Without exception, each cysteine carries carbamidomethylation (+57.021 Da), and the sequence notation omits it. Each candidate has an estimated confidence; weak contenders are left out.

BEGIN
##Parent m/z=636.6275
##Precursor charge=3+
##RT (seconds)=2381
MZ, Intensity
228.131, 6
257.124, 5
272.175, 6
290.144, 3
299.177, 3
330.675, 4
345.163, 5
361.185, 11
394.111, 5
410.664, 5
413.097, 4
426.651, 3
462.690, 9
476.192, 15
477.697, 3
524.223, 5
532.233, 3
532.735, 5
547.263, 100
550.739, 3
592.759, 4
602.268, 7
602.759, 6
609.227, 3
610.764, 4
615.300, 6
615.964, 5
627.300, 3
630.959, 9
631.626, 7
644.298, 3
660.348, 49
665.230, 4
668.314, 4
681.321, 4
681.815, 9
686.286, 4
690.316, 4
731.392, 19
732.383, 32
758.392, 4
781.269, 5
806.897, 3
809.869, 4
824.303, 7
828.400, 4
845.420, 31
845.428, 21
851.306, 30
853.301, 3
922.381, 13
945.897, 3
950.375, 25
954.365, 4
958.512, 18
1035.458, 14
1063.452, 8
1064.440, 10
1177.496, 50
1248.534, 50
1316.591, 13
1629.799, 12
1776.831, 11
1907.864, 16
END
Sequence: MM(+15.99)DDRDAVLNALWADR
P(correct): 75%
Also possible: M(+15.99)MDDRDAVLNALWADR [20%]
These differ only in where the modification sits.
Protein match: Endolytic murein transglycosylase (mltG, A0A0H3C7B6) | Protein positions: 192-207
Labelled peaks (best match):
ion	m/z
y2	290.14
y5++	330.68
y3	361.19
b3	394.11
b9++	532.23
y4	547.26
precursor-CH4SO+++	615.30
precursor-NH3+++	630.96
y5	660.35
b5	665.23
b12++	681.32
y6	731.39
y14-NH3++	806.90
b14++	809.87
y7-NH3	828.40
y7	845.43
b7	851.31
a8	922.38
b8	950.38
y8	958.51
a9	1035.46
b9	1063.45
b10	1177.50
b11	1248.53
y14	1629.80
y15	1776.83
precursor	1907.86

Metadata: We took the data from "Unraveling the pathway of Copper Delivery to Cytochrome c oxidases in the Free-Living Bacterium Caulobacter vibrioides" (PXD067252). Sample source (organism): Caulobacter vibrioides NA1000. Sample conditions: strain: NA1000; material: whole cells. Digest: trypsin. The instrument was timsTOF Pro.